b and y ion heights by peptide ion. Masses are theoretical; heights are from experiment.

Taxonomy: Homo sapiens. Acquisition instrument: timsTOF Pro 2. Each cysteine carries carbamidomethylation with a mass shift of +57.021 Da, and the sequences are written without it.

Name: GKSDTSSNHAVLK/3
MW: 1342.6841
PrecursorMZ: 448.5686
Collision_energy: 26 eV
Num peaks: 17
260.197 40 y2
359.265 26 y3
428.238 100 y8^2
430.302 55 y4
457.702 87 b9^2
478.762 88 y9^2
489.230 9 b5
493.220 84 b10^2
536.275 92 y10^2
542.755 75 b11^2
567.361 49 y5
579.791 78 y11^2
681.404 22 y6
768.436 57 y7
777.337 34 b8
855.468 9 y8
956.516 9 y9

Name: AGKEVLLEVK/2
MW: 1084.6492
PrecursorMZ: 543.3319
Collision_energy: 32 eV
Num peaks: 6
375.224 92 y3
485.272 78 b5
598.356 58 b6
601.392 100 y5
700.460 41 y6
829.503 41 y7

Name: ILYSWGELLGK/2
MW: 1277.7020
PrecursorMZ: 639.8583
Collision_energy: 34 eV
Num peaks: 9
390.239 51 b3
430.302 100 y4
477.271 55 b4
616.366 79 y6
802.446 100 y7
849.414 43 b7
889.478 47 y8
1052.541 98 y9
1165.625 79 y10

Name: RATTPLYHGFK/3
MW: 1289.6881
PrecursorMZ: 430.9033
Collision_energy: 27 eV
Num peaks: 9
329.193 79 b3
430.241 100 b4
488.262 55 y4
527.294 12 b5
640.378 33 b6
651.325 27 y5
764.409 25 y6
803.441 53 b7
861.462 24 y7

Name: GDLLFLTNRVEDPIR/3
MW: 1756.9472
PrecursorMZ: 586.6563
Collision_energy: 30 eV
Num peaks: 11
286.140 55 b3
385.256 100 y3
399.224 16 b4
499.773 29 y8^2
500.283 11 y4
550.296 66 y9^2
606.838 64 y10^2
629.325 31 y5
680.373 69 y11^2
736.915 45 y12^2
874.467 9 b8

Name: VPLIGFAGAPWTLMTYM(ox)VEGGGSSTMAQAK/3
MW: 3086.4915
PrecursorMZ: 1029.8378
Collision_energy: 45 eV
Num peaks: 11
698.424 16 b7
755.445 18 b8
823.398 29 y8
826.482 71 b9
880.419 100 y9
994.462 69 y11
1123.505 85 y12
1210.662 57 b12
1222.573 15 y13
1323.746 57 b13
1454.786 68 b14

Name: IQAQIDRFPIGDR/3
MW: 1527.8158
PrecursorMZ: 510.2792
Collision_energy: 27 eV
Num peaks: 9
347.167 26 y3
430.741 68 y7^2
460.251 59 y4
557.304 66 y5
608.825 94 y10^2
644.344 100 y11^2
704.373 26 y6
708.373 26 y12^2
825.458 13 b7